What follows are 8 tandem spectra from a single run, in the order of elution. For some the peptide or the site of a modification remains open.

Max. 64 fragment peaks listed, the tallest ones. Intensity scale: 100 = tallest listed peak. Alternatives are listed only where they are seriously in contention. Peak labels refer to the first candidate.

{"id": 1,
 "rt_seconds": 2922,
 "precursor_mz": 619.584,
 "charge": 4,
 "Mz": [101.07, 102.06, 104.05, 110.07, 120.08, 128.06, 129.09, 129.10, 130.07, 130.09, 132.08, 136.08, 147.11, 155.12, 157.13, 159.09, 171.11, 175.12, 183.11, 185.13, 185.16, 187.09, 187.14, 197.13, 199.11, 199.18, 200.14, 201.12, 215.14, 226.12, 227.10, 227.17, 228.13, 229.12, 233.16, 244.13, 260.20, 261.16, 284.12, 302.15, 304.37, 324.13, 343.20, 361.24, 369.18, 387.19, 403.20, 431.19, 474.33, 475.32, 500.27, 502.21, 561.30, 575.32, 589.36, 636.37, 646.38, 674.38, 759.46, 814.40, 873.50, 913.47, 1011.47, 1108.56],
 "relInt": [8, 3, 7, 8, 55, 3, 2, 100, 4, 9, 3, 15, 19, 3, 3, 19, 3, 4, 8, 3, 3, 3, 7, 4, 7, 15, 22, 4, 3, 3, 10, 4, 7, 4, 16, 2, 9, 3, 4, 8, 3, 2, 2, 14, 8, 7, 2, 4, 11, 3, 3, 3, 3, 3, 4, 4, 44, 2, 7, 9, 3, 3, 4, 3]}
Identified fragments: no assignments
Interpretation: no reliable match

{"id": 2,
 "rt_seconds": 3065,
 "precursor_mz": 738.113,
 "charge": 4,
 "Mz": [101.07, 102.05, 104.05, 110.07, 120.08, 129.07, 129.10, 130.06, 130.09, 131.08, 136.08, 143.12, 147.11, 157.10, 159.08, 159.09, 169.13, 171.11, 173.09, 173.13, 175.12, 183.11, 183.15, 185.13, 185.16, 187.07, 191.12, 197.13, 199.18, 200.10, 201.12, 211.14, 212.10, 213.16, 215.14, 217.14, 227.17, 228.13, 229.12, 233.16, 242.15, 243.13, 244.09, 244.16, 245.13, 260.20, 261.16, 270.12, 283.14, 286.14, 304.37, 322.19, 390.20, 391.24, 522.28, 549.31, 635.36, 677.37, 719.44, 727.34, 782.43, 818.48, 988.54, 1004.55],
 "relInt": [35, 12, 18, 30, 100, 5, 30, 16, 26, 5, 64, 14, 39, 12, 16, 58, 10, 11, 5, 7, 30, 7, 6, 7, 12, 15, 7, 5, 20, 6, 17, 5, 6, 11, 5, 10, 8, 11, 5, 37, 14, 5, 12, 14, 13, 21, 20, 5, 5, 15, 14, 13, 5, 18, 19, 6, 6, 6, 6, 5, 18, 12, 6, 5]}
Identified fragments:
* 147.11 = y1
* 260.20 = y2
* 391.24 = y3
* 522.28 = y4
* 635.36 = y5
* 782.43 = y6
* 185.13 = b2
* 322.19 = b3
* 549.31 = b5
* 677.37 = b6
* 727.34 = b13++
* 129.10 = y1-H2O
* 130.09 = y1-NH3
* 101.07 = imm. Q
* 104.05 = imm. M
* 110.07 = imm. H
* 120.08 = imm. F
Interpretation: LAHNIQDKDDTMAALSADQQFLMMLK picked at isotope +1
Chance of being right: 85%
Theoretical neutral mass: 2947.4242 Da | Bonds covered: 11 of 25 | Residues whose order the peaks leave open: L1-A2, N4-I5, D7-A13, A14-Q20

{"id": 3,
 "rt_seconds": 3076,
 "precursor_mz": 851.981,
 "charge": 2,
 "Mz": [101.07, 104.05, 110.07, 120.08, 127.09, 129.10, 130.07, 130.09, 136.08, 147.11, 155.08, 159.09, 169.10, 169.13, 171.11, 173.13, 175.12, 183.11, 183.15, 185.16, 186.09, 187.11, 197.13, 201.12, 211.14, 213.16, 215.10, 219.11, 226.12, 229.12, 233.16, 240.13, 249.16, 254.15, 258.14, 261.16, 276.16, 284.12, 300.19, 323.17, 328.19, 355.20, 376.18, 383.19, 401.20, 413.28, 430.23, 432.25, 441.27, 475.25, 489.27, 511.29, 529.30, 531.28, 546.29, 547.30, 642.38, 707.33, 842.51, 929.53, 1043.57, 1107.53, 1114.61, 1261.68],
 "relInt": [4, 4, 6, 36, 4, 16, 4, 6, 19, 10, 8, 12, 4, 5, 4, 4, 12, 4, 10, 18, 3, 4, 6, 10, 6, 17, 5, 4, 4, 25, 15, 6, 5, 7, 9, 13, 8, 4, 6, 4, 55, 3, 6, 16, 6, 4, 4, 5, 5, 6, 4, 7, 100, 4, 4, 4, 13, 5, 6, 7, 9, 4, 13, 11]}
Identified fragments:
* 147.11 = y1
* 276.16 = y2
* 432.25 = y4
* 529.30 = y5
* 642.38 = y6
* 842.51 = y8
* 929.53 = y9
* 1043.57 = y10
* 1114.61 = y11
* 1261.68 = y12
* 229.12 = b2
* 328.19 = b3
* 441.27 = b4
* 129.10 = y1-H2O
* 130.09 = y1-NH3
* 258.14 = y2-H2O
* 511.29 = y5-H2O
* 201.12 = a2
* 300.19 = a3
* 413.28 = a4
* 127.09 = int. PG-CO
* 155.08 = int. PG
* 183.15 = int. LP-CO
* 185.16 = int. VL-CO
* 186.09 = int. AN
* 187.11 = int. DV-CO
* 211.14 = int. LP
* 213.16 = int. VL
* 215.10 = int. DV
* 219.11 = int. FA
* 233.16 = int. LF-CO
* 254.15 = int. PGV
* 261.16 = int. LF
* 383.19 = int. PGVE
* 475.25 = int. DVLF
* 120.08 = imm. F
Interpretation: LDVLFANSSLLPGVEK picked at isotope +1
Chance of being right: 99%
Theoretical neutral mass: 1700.9349 Da | Bonds covered: 12 of 15 | Residues whose order the peaks leave open: L1-D2, S9-L10, G13-V14

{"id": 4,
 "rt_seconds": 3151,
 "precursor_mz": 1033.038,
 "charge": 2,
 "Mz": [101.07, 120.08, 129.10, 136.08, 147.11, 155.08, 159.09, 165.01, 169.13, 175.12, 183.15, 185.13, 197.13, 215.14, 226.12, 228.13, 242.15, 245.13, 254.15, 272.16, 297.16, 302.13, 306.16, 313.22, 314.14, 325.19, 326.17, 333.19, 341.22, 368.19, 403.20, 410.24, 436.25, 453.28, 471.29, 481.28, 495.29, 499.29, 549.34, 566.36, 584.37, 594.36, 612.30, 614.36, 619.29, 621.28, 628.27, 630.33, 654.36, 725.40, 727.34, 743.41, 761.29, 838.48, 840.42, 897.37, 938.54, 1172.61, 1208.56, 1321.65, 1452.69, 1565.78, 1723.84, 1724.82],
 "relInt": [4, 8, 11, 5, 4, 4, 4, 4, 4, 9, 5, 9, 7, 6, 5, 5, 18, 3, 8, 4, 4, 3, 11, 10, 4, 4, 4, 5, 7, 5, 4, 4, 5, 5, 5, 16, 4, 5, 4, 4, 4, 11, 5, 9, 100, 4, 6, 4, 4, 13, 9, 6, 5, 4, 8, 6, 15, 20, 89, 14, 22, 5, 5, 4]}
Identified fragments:
* 175.12 = y1
* 306.16 = y2
* 619.29 = y5
* 897.37 = y7
* 1208.56 = y10
* 1321.65 = y11
* 1452.69 = y12
* 1565.78 = y13
* 1723.84 = y15
* 185.13 = b2
* 242.15 = b3
* 341.22 = b4
* 499.29 = b6
* 743.41 = b8
* 481.28 = b6-H2O
* 594.36 = b7-H2O
* 725.40 = b8-H2O
* 838.48 = b9-H2O
* 313.22 = a4
* 471.29 = a6
* 197.13 = int. TI-H2O
* 215.14 = int. TI
* 228.13 = int. AGV
* 245.13 = int. IM
* 254.15 = int. GTI-H2O
* 272.16 = int. GTI
* 314.14 = int. PSE
* 403.20 = int. GTIM
* 136.08 = imm. Y
Interpretation: LAGVGTIMIPTIYDPSEMR picked at isotope +1
Chance of being right: 90%
Theoretical neutral mass: 2063.0431 Da | Bonds covered: 11 of 18 | Residues whose order the peaks leave open: L1-A2, G5-T6, P10-I12, Y13-D14, P15-E17

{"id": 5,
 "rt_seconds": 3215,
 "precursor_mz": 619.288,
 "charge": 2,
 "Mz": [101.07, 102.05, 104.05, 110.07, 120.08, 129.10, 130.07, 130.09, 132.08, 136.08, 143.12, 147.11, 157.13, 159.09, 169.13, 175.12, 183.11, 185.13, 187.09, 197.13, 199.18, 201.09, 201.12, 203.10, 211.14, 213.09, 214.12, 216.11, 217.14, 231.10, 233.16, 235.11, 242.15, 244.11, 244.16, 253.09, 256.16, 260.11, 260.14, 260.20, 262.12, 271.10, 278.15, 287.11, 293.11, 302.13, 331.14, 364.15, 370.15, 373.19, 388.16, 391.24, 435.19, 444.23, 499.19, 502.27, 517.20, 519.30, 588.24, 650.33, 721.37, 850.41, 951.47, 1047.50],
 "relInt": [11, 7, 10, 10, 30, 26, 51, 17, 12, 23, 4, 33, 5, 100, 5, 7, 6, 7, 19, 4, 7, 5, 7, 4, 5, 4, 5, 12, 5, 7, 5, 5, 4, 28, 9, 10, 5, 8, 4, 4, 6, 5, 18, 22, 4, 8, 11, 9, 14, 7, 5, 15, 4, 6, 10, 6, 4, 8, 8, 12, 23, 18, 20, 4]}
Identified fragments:
* 147.11 = y1
* 278.15 = y2
* 391.24 = y3
* 519.30 = y4
* 650.33 = y5
* 721.37 = y6
* 850.41 = y7
* 951.47 = y8
* 287.11 = b2
* 388.16 = b3
* 517.20 = b4
* 588.24 = b5
* 129.10 = y1-H2O
* 130.09 = y1-NH3
* 502.27 = y4-NH3
* 370.15 = b3-H2O
* 499.19 = b4-H2O
* 201.09 = int. EA
* 203.10 = int. TE-CO
* 213.09 = int. TE-H2O
* 231.10 = int. TE
* 242.15 = int. QL
* 260.11 = int. MQ
* 302.13 = int. TEA
* 331.14 = int. AMQ
* 373.19 = int. MQL
* 444.23 = int. AMQL
* 101.07 = imm. Q
* 102.05 = imm. E
* 104.05 = imm. M
* 159.09 = imm. W
Interpretation: [Carbamyl]-GWTEAMQLMK
Chance of being right: 90%
Theoretical neutral mass: 1236.5631 Da | Bonds covered: 8 of 9 | Residues whose order the peaks leave open: G1-W2

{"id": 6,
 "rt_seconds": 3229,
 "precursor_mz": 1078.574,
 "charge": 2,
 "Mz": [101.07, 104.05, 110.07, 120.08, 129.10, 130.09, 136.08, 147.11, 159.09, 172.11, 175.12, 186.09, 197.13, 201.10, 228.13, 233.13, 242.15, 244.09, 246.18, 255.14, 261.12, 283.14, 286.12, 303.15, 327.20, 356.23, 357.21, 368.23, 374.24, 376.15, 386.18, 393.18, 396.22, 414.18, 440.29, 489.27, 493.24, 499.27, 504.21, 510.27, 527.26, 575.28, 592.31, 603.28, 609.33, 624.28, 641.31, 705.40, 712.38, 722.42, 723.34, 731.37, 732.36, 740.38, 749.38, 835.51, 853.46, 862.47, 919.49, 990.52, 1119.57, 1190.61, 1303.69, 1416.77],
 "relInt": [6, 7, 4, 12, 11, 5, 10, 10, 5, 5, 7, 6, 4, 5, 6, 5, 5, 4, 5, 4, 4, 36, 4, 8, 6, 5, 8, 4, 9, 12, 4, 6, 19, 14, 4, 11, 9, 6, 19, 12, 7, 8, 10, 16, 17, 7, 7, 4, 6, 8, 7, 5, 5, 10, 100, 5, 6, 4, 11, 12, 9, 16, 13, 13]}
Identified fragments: no assignments
Interpretation: unknown

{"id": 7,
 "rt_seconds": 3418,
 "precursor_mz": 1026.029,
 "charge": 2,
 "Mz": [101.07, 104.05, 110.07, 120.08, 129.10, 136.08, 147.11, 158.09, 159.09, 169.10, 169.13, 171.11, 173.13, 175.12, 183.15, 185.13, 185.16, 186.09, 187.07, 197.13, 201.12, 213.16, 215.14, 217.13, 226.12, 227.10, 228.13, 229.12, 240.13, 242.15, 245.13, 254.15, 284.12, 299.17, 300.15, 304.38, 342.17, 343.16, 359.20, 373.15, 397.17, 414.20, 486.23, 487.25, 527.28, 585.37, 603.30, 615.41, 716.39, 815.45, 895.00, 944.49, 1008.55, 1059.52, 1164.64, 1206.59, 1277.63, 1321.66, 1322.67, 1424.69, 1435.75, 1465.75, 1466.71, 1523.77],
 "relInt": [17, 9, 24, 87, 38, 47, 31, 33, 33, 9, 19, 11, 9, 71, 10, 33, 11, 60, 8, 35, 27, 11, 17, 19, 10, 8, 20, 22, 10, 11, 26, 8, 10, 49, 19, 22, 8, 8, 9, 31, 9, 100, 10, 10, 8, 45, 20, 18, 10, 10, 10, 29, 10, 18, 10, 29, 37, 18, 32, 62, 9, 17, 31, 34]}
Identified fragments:
* 175.12 = y1
* 603.30 = y5
* 716.39 = y6
* 815.45 = y7
* 944.49 = y8
* 1059.52 = y9
* 1206.59 = y10
* 1277.63 = y11
* 1424.69 = y12
* 1523.77 = y13
* 186.09 = b2
* 299.17 = b3
* 414.20 = b4
* 527.28 = b5
* 397.17 = b4-NH3
* 158.09 = a2
* 173.13 = int. IS-CO
* 185.13 = int. AL
* 185.16 = int. IV-CO
* 201.12 = int. IS
* 213.16 = int. IV
* 229.12 = int. LD
* 300.15 = int. ALD
* 110.07 = imm. H
* 120.08 = imm. F
Interpretation: NALDIVFAFDEVISFGHR picked at isotope +1
Chance of being right: 99%
Theoretical neutral mass: 2049.0320 Da | Bonds covered: 13 of 17 | Residues whose order the peaks leave open: N1-A2, S14-H17

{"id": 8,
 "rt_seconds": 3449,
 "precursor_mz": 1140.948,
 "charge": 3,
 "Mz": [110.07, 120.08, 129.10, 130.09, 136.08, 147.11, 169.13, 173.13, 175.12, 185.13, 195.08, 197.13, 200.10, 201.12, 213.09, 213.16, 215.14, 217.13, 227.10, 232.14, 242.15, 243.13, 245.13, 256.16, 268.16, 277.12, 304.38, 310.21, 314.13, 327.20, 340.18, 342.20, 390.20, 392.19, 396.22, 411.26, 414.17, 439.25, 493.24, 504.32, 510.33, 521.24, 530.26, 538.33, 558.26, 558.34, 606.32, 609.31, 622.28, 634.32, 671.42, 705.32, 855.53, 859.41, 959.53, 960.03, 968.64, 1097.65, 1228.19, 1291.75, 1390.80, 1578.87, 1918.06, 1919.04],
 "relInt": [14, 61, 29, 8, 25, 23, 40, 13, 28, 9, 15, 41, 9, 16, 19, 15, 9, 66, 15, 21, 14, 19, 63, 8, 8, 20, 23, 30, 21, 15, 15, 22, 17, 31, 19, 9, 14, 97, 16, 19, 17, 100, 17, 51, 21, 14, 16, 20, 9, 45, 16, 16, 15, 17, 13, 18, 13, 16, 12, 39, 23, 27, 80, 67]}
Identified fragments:
* 175.12 = y1
* 232.14 = y2
* 558.34 = y5
* 671.42 = y6
* 855.53 = y8
* 968.64 = y9
* 1097.65 = y10
* 1291.75 = y12
* 1390.80 = y13
* 1578.87 = y15
* 1918.06 = y18
* 959.53 = y18++
* 1228.19 = y23++
* 213.09 = b2-H2O
* 314.13 = b3-H2O
* 558.26 = b5-H2O
* 705.32 = b6-H2O
* 310.21 = int. LPV
* 327.20 = int. NLV
* 340.18 = int. ELP
* 342.20 = int. VLE
* 390.20 = int. FEL
* 392.19 = int. PFF
* 439.25 = int. ELPV
* 493.24 = int. TPFF
* 521.24 = int. PFFE
* 538.33 = int. PVLEV
* 634.32 = int. PFFEL
* 110.07 = imm. H
* 120.08 = imm. F
* 960.03 = y18++ 13C
Interpretation: ETTPFFELPVLEVPELGMVGHELAILNLVGR picked at isotope +1
Chance of being right: 90%
Theoretical neutral mass: 3418.8211 Da | Bonds covered: 12 of 30 | Residues whose order the peaks leave open: E1-L8, P9-V13, P14-L16, G17-M18, G20-H21, A24-I25, N27-V29

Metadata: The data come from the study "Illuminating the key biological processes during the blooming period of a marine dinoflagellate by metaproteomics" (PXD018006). The sample is from Prorocentrum donghaiense. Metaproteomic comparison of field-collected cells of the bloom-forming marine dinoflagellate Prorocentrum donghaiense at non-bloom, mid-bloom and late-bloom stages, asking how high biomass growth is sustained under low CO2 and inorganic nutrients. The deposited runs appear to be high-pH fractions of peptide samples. Sample conditions: material: cells (field phytoplankton); setting: coastal sea, dinoflagellate bloom area; extract: tryptic peptides, high-pH reversed-phase fraction. Digestion: trypsin. The peptide ions were fragmented by HCD; the mass spectrometer was Q Exactive HF.